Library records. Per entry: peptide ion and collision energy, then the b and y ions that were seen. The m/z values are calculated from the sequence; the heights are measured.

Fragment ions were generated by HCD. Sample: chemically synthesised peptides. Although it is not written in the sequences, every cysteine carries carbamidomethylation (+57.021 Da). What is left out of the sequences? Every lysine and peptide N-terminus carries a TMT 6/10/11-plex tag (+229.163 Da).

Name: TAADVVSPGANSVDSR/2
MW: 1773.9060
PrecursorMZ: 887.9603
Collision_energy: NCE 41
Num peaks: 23
175.119 170 y1
262.151 999 y2
331.218 230 b1
377.178 40 y3
402.255 190 b2
473.292 110 b3
476.246 20 y4
563.278 50 y5
588.319 889 b4
677.321 20 y6
687.387 310 b5
748.358 20 y7
786.456 170 b6
805.380 20 y8
873.488 100 b7
902.433 110 y9
989.465 70 y10
1027.562 10 b9
1088.533 50 y11
1187.601 130 y12
1302.628 20 y13
1373.666 20 y14
1444.703 20 y15

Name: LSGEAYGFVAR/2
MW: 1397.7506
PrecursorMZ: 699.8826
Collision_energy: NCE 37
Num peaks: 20
175.119 919 y1
246.156 130 y2
343.254 529 b1
345.224 80 y3
430.286 180 b2
487.308 90 b3
492.293 50 y4
549.314 140 y5
616.350 400 b4
687.387 699 b5
712.378 110 y6
783.415 440 y7
850.451 250 b6
907.472 999 b7
912.457 60 y8
969.479 270 y9
1054.541 579 b8
1056.511 929 y10
1153.609 170 b9
1224.646 210 b10

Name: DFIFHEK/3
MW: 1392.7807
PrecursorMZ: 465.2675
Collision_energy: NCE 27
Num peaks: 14
321.692 809 y3^2
345.197 70 b1
376.276 340 y1
395.226 210 y4^2
445.242 300 b5^2
451.768 20 y5^2
492.266 260 b2
505.318 999 y2
509.763 170 b6^2
525.303 70 y6^2
605.350 529 b3
642.377 270 y3
752.418 639 b4
789.446 40 y4